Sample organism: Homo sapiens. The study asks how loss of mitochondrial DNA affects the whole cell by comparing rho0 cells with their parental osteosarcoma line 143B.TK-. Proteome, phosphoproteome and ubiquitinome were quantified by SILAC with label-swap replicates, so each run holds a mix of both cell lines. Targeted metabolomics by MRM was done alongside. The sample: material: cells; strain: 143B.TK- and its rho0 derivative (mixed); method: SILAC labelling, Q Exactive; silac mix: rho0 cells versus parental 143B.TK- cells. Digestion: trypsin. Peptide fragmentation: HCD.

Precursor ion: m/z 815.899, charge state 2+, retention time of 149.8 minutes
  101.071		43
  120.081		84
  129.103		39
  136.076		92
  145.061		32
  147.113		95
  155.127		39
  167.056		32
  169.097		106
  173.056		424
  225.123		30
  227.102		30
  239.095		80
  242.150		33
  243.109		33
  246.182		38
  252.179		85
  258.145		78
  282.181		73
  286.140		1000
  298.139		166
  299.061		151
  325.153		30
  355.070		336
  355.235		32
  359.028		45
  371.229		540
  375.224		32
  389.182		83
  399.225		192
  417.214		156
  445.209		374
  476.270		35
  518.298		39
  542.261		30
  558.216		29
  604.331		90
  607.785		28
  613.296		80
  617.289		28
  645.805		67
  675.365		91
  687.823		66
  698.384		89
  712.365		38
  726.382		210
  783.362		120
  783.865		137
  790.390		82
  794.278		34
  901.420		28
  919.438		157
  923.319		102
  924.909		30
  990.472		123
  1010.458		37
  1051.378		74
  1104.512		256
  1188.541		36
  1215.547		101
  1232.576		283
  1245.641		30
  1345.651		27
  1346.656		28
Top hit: [Carbamyl]-ELIQNAEDAGATEVK [very strong, 99%]
PTMs: carbamylation on the N-terminus; Chemical formula: C67H111N19O28; Cleavages seen: 13 of 14; From protein: Sacsin (SACS, Q9NZJ4); Taxon: Homo sapiens; Measured neutral mass: 1629.783 Da; Stretches of unproven order: G10-A11
Assigned peaks:
b2 286.140
a3 371.229
b1 173.056
y12 1232.576
y11 1104.512
b3 399.225
y9 919.438
y10 990.472
y12-NH3 1215.547
y1 147.113
y7 675.365
y6 604.331
y8 790.390
a2 258.145
imm. Q 101.071
y1-H2O 129.103
b6 712.365
y2 246.182
y4 476.270
internal-QN 243.109
internal-IQ 242.150
a1 145.061
y3 375.224
internal-LIQ 355.235
y13 13C 1346.656
y9-H2O 901.420
y12-H2O++ 607.785
y13 1345.651